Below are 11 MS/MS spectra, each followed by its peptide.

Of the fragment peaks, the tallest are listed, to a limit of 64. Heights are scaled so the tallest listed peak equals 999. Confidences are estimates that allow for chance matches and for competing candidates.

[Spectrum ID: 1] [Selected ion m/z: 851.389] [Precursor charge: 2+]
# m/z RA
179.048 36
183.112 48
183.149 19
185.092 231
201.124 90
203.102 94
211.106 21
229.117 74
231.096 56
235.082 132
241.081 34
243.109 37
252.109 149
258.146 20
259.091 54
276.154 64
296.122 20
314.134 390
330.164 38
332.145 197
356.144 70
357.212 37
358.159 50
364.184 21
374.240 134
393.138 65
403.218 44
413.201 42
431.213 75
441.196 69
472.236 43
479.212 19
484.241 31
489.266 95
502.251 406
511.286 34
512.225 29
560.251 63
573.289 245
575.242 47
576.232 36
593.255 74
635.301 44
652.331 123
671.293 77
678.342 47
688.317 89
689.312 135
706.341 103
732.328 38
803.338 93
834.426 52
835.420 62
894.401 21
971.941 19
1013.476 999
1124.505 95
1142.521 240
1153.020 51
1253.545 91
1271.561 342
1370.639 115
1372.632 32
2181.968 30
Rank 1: TTEVEEPIDDAPEEK
Estimated probability: 99%
Fragment annotation: y9 at 1013.476 | y4 at 502.251 | b3-H2O at 314.134 | y11 at 1271.561 | y5 at 573.289 | y10 at 1142.521 | b2-H2O at 185.092 | b3 at 332.145 | y12 at 1370.639 | y10-H2O at 1124.505 | b2 at 203.102 | y7 at 803.338 | y11-H2O at 1253.545 | int. EV-CO at 201.124 | y6 at 688.317 | b6-H2O at 671.293 | b4 at 431.213 | int. EV at 229.117 | int. EEP at 356.144 | int. PIDD at 441.196 | y2 at 276.154 | b5 at 560.251 | int. TE at 231.096 | int. EE at 259.091 | int. EVE at 358.159 | a4 at 403.218 | b4-H2O at 413.201 | int. TEV at 330.164 | int. EE-H2O at 241.081 | y4-H2O at 484.241 | int. EV-H2O at 211.106 | y2-H2O at 258.146

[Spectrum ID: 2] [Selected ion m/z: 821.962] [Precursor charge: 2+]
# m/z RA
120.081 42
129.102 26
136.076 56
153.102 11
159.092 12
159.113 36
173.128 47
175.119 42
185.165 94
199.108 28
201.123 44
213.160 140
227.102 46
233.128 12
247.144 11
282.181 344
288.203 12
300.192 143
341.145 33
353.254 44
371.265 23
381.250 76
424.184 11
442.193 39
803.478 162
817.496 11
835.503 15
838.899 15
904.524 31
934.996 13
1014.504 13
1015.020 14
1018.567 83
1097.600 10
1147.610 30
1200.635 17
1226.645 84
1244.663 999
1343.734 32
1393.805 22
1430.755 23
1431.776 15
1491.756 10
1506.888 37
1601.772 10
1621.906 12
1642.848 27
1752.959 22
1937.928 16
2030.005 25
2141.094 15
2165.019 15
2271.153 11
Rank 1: VLSVPENTPFTAVLR
Estimated probability: 99%
Fragment annotation: y11 at 1244.663 | b3-H2O at 282.181 | y7 at 803.478 | b3 at 300.192 | b2 at 213.160 | a2 at 185.165 | y11-H2O at 1226.645 | y9 at 1018.567 | b4-H2O at 381.250 | int. LS-CO at 173.128 | int. PE at 227.102 | int. LS at 201.123 | y1 at 175.119 | F immonium at 120.081 | int. PENT at 442.193 | int. PEN at 341.145 | y12 at 1343.734 | y8 at 904.524 | y10 at 1147.610 | int. TP at 199.108 | y13 at 1430.755 | y2 at 288.203

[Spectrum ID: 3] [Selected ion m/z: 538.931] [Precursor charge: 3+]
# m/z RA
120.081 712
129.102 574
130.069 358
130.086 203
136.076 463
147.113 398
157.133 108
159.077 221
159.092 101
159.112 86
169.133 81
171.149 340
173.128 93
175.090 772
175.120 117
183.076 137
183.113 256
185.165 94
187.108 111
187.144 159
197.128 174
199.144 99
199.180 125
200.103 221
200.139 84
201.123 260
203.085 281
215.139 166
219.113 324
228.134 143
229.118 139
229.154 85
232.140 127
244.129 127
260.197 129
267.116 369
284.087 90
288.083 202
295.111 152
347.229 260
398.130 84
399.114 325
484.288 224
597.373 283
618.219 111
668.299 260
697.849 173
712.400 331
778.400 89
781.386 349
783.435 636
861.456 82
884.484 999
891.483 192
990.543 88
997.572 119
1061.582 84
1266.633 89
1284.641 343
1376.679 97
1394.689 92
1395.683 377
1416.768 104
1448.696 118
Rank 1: MAQGDDLTADLHSLK
Estimated probability: 99%
Fragment annotation: y8 at 884.484 | a2 at 175.090 | y7 at 783.435 | y1-H2O at 129.102 | y1 at 147.113 | y13-NH3 at 1395.683 | y12 at 1284.641 | y6 at 712.400 | y5 at 597.373 | b2 at 203.085 | y3 at 347.229 | y4 at 484.288 | y1-NH3 at 130.086 | int. GDD at 288.083 | y13-H2O^2 at 697.849 | y2 at 260.197 | y9 at 997.572 | b6 at 618.219 | y13-H2O at 1394.689 | y12-H2O at 1266.633

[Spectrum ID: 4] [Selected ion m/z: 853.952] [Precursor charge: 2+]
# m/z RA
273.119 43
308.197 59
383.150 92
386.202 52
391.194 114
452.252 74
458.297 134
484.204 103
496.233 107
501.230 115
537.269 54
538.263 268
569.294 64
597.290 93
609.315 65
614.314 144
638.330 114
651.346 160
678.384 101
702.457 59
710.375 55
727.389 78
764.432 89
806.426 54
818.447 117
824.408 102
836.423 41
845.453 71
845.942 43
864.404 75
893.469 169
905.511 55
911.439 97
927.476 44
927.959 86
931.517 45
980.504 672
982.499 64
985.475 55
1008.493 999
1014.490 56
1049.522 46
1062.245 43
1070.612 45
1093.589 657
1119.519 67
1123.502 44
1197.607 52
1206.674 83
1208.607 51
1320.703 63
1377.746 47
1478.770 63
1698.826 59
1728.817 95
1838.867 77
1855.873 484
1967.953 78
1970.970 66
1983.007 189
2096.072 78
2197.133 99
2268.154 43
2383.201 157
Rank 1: IDTGNLLSELLFTDR
Estimated probability: 99%
Fragment annotation: y8 at 980.504 | y9 at 1093.589 | y4 at 538.263 | y7 at 893.469 | y5 at 651.346 | b6 at 614.314 | b5 at 501.230 | y3 at 391.194 | b5-NH3 at 484.204 | b6-NH3 at 597.290 | y6 at 764.432 | y10 at 1206.674 | y11 at 1320.703 | y13 at 1478.770 | b7-NH3 at 710.375 | int. TGNL at 386.202 | y12 at 1377.746 | y2-NH3 at 273.119

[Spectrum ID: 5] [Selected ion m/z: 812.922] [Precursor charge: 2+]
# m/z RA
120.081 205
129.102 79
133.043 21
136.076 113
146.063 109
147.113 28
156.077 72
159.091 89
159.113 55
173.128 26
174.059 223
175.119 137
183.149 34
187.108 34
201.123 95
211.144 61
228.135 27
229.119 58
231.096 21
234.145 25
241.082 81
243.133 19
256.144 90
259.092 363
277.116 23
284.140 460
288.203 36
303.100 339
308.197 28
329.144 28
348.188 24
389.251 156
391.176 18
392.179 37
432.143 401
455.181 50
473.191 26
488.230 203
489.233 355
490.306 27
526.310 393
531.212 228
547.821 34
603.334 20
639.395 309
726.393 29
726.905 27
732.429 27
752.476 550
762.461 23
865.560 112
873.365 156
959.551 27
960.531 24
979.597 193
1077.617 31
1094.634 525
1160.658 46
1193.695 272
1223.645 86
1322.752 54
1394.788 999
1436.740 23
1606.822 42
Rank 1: [Acetyl]-MEEVDNIIIHTLR
Estimated probability: 99%
Fragment annotation: y6 at 752.476 | y9 at 1094.634 | b3 at 432.143 | y4 at 526.310 | int. EE at 259.092 | b2 at 303.100 | y5 at 639.395 | y10 at 1193.695 | b4 at 531.212 | b1 at 174.059 | y8 at 979.597 | y3 at 389.251 | b7 at 873.365 | y1 at 175.119 | y7 at 865.560 | a1 at 146.063 | int. EV-CO at 201.123 | int. EE-H2O at 241.082 | int. EV at 229.119 | y11 at 1322.752 | y2 at 288.203 | y9^2 at 547.821 | y9-NH3 at 1077.617 | y12^2 at 726.393 | int. VDN at 329.144 | y8^2 at 490.306 | int. NI at 228.135 | int. EEVD at 473.191 | int. EE-CO at 231.096

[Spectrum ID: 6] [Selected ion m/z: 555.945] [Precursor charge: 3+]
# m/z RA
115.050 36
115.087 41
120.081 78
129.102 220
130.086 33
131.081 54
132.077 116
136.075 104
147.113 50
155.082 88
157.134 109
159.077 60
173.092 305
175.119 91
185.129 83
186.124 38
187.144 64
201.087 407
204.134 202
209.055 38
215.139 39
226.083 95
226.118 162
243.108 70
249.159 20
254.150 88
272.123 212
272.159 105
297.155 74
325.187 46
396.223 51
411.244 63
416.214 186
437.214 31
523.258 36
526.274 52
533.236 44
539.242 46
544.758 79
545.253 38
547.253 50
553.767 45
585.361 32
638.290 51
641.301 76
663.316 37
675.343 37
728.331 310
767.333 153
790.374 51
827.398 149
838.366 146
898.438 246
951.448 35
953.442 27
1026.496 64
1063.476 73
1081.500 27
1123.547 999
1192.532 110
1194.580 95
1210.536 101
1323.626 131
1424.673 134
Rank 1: AEALSAPQAVSDDVHR
Estimated probability: 99%
Fragment annotation: y10 at 1123.547 | b2 at 201.087 | y6 at 728.331 | a2 at 173.092 | y8 at 898.438 | b3 at 272.123 | int. PQ at 226.118 | y7 at 827.398 | int. AL-CO at 157.134 | int. ALS at 272.159 | y11 at 1194.580 | y1 at 175.119 | int. ALS-H2O at 254.150 | int. AL at 185.129 | y5 at 641.301 | int. APQ at 297.155 | y9 at 1026.496 | y3 at 411.244 | int. SA at 159.077 | int. SA-CO at 131.081 | y4 at 526.274 | int. PQAV at 396.223 | y10-NH3^2 at 553.767

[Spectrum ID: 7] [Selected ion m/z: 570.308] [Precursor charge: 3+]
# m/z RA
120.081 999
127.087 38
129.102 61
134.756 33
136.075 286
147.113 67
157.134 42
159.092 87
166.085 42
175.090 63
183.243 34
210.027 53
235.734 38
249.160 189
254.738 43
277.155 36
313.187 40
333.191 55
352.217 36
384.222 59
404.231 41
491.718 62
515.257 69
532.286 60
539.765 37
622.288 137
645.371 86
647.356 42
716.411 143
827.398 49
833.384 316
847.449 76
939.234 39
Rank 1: YIANISSLMAIQAWK
Estimated probability: 99%
Fragment annotation: Y immonium at 136.075 | a2 at 249.160 | y6 at 716.411 | W immonium at 159.092 | y5 at 645.371 | y7 at 847.449 | y4-NH3 at 515.257 | y1 at 147.113 | y1-H2O at 129.102 | y4 at 532.286 | int. AIQA at 384.222 | y2 at 333.191 | y3 at 404.231 | int. AIQ at 313.187 | b2 at 277.155

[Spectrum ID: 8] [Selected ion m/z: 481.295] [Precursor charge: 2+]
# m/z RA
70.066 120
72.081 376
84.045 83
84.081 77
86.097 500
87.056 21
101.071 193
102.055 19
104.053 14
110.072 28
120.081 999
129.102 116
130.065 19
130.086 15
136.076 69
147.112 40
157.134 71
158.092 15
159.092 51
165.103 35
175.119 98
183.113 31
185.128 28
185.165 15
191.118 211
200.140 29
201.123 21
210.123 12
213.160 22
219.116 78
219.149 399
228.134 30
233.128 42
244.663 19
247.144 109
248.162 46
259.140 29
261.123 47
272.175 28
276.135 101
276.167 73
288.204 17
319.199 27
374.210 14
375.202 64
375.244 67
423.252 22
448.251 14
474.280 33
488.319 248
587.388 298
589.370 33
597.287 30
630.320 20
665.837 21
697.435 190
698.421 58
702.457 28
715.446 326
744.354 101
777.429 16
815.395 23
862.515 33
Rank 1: VFQVLVTR
Estimated probability: 99%
Fragment annotation: F immonium at 120.081 | L/I immonium at 86.097 | a2 at 219.149 | V immonium at 72.081 | y6 at 715.446 | y5 at 587.388 | y4 at 488.319 | Q immonium at 101.071 | y6-H2O at 697.435 | b2 at 247.144 | int. FQ at 276.135 | y1 at 175.119 | Q-NH3 immonium at 84.045 | y2 at 276.167 | b3 at 375.202 | y6-NH3 at 698.421 | y7 at 862.515 | int. VT-H2O at 183.113 | int. QV at 228.134 | y2-NH3 at 259.140 | int. QV-CO at 200.140 | y7-NH3^2 at 423.252 | int. VL at 213.160 | int. VT at 201.123 | y4^2 at 244.663 | int. VL-CO at 185.165 | y1-NH3 at 158.092

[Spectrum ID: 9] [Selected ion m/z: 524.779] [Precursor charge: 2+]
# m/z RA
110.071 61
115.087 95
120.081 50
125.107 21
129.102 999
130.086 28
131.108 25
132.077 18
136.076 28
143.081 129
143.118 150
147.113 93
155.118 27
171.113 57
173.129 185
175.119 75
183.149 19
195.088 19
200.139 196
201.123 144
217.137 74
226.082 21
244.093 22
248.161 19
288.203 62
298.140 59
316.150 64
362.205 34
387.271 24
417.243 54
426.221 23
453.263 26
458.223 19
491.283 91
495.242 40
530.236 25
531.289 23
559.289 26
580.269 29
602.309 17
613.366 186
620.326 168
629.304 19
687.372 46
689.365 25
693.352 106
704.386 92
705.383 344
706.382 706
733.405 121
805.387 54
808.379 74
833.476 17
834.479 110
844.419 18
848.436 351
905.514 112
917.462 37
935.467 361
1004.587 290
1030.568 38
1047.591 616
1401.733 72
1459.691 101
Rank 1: LSDLESSGLK
Estimated probability: 99%
Fragment annotation: y1-H2O at 129.102 | y9 at 935.467 | y8 at 848.436 | a2 at 173.129 | y6 at 620.326 | b2 at 201.123 | y7 at 733.405 | y1 at 147.113 | y5 at 491.283 | b3 at 316.150 | b3-H2O at 298.140 | y9-H2O at 917.462 | y1-NH3 at 130.086 | y6-H2O at 602.309

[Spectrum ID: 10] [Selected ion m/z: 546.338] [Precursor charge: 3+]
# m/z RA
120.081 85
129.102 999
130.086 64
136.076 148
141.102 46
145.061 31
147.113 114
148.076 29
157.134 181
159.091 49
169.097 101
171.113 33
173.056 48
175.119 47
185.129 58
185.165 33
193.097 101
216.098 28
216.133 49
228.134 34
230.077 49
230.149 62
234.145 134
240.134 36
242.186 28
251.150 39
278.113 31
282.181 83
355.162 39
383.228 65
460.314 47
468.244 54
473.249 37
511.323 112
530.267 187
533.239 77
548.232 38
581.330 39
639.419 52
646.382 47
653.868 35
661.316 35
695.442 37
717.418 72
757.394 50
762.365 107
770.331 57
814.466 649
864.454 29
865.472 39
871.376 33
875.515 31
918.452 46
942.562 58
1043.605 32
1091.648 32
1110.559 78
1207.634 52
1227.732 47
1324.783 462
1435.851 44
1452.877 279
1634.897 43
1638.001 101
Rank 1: AIKPALTKPAADLISK
Estimated probability: 99%
Fragment annotation: y1-H2O at 129.102 | y8 at 814.466 | y13 at 1324.783 | y14 at 1452.877 | a2 at 157.134 | y2 at 234.145 | y1 at 147.113 | int. PALTK at 511.323 | int. PAL at 282.181 | y7 at 717.418 | int. PALT at 383.228 | y1-NH3 at 130.086 | y9 at 942.562 | b2 at 185.129 | int. PAADL at 468.244 | y2-H2O at 216.133 | y12 at 1227.732 | y4 at 460.314 | y6 at 646.382 | y14-NH3 at 1435.851 | int. PAAD at 355.162 | int. PAADLI at 581.330 | b7 at 695.442 | int. PAA at 240.134 | y10 at 1043.605

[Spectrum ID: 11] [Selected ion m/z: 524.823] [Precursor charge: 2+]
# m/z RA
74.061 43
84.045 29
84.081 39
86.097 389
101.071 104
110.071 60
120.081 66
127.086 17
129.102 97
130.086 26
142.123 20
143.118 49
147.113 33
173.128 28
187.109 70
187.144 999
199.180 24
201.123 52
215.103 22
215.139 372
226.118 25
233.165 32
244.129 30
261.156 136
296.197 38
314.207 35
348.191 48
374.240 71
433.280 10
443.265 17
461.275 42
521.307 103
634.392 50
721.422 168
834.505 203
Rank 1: TLLSIFLNK
Estimated probability: 99%
Fragment annotation: a2 at 187.144 | L/I immonium at 86.097 | b2 at 215.139 | y7 at 834.505 | y6 at 721.422 | y2 at 261.156 | y4 at 521.307 | y1-H2O at 129.102 | y3 at 374.240 | F immonium at 120.081 | int. LS at 201.123 | y5 at 634.392 | int. SIF at 348.191 | a1 at 74.061 | int. LSIF at 461.275 | K-NH3 immonium at 84.081 | int. LLS-H2O at 296.197 | int. LLS at 314.207 | y1 at 147.113 | y2-NH3 at 244.129 | int. LS-CO at 173.128 | y1-NH3 at 130.086

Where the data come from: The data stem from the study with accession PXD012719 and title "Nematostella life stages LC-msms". Source species: Nematostella vectensis. Enzymatic digestion was performed using trypsin. Data acquired on Q Exactive. Multiply charged fragments may be listed at their singly charged m/z, since the data were charge-deconvoluted.